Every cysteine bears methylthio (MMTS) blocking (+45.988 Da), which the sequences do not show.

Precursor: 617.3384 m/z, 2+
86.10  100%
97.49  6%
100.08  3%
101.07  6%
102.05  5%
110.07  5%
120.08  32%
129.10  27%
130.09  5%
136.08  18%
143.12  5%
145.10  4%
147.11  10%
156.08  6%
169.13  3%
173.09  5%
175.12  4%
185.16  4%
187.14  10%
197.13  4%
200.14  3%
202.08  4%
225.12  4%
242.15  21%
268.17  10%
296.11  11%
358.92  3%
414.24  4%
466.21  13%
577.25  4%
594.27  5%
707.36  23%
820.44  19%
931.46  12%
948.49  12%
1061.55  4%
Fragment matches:
m/z 86.10: imm(L/I)
m/z 101.07: imm(Q)
m/z 129.10: y1-H2O
m/z 130.09: y1-NH3
m/z 145.10: a2
m/z 147.11: y1
m/z 173.09: b2
m/z 242.15: int. IQ
m/z 268.17: b3-H2O
m/z 296.11: y2
m/z 414.24: b4
m/z 466.21: y4
m/z 577.25: y5-NH3
m/z 594.27: y5
m/z 707.36: y6
m/z 820.44: y7
m/z 948.49: y8
Sequences that fit:
1. ATIQILQGICK | 99%
Error: +0.1 ppm
Matched intensity: 67%
Species: Saccharomyces cerevisiae
Observed mass: 1232.662 Da
Residues the ladder does not order: A1-T2, G8-I9

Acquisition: The analysed material came from Saccharomyces cerevisiae. The sample: material: whole cell lysate, affinity pulldown eluate; medium: YPD; time: mid-exponential phase. The digestion used trypsin. MS/MS acquired on Q Exactive.